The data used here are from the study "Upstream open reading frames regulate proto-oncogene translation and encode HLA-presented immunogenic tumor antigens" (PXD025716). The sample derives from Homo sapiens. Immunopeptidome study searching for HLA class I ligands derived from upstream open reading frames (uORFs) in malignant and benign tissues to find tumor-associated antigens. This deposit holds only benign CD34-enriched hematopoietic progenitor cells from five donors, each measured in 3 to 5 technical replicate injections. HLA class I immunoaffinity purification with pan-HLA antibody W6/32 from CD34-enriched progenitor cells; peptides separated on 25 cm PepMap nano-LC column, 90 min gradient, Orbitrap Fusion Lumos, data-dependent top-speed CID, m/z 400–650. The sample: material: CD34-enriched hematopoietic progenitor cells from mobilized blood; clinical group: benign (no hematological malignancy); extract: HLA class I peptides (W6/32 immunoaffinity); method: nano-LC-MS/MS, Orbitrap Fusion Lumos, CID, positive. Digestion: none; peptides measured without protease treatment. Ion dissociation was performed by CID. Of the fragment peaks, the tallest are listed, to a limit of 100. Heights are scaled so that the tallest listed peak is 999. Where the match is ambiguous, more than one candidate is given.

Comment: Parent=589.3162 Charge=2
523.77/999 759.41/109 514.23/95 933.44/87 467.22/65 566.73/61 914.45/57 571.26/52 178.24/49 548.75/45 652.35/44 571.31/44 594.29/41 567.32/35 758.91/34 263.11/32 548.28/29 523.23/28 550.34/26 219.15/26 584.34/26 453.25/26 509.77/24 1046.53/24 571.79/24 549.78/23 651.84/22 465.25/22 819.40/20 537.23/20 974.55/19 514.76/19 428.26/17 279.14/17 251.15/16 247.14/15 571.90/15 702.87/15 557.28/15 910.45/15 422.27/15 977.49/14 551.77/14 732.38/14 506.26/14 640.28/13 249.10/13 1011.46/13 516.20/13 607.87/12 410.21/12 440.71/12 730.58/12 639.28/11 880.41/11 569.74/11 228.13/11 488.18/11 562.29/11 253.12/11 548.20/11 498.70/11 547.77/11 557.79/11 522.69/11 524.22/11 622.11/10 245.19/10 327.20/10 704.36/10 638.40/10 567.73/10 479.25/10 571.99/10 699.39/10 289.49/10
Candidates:
  HLVDEPQNLI (firm)
Mods: none; Formula: C52H84N14O17; Error: +3.4 ppm; Share of listed intensity explained: 52%; Protein: Albumin (ALB, P02769); Residues: 402-411; Species: Bos taurus; Neutral mass: 1176.618 Da; Residues the ladder does not order: H1-L2, V3-D4, P6-Q7
Interpreted peaks: 228.13: int(NL), 245.19: y2, 251.15: b2, 410.21: b7^2, 453.25: int(PQNL), 465.25: b4, 467.22: b8^2, 514.76: b9-18^2, 523.77: b9^2, 567.32: y5-17, 584.34: y5, 594.29: b5, 819.40: b7, 910.45: y8-17, 933.44: b8, 1046.53: b9